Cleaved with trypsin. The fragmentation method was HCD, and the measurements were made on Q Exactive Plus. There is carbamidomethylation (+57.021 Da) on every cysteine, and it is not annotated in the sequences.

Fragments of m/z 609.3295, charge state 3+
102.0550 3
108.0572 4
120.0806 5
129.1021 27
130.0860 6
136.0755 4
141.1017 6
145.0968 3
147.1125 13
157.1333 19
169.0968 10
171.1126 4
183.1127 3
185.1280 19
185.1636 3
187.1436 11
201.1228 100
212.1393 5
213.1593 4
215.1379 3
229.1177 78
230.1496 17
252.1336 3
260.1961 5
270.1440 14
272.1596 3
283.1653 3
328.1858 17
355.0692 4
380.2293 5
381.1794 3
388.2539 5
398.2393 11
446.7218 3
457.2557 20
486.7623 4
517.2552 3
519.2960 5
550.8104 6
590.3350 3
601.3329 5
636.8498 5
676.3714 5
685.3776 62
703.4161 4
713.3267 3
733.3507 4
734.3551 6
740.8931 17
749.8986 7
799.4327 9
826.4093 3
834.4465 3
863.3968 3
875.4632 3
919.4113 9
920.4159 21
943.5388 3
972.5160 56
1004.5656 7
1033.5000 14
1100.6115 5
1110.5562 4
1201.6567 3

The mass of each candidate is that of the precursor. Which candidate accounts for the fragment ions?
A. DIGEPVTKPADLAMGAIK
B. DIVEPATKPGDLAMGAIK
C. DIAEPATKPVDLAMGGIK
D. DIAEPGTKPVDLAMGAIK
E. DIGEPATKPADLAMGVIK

Best fit: B

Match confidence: 99%
Identified fragments:
mz,ion
147.1125,y1
260.1961,y2
388.2539,y4
519.2960,y5
590.3350,y6
703.4161,y7
875.4632,y9
972.5160,y10
486.7623,y10 2+
1100.6115,y11
550.8104,y11 2+
1201.6567,y12
601.3329,y12 2+
636.8498,y13 2+
685.3776,y14 2+
749.8986,y15 2+
799.4327,y16 2+
229.1177,b2
328.1858,b3
129.1021,y1-H2O
130.0860,y1-NH3
676.3714,y14-H2O 2+
740.8931,y15-H2O 2+
201.1228,a2
141.1017,internal PA-CO
157.1333,internal LA-CO
169.0968,internal PA
185.1280,internal LA
185.1636,internal IV-CO
212.1393,internal TK-H2O
213.1593,internal IV
230.1496,internal TK
252.1336,internal PAT-H2O
270.1440,internal PAT
398.2393,internal PATK
102.0550,imm. E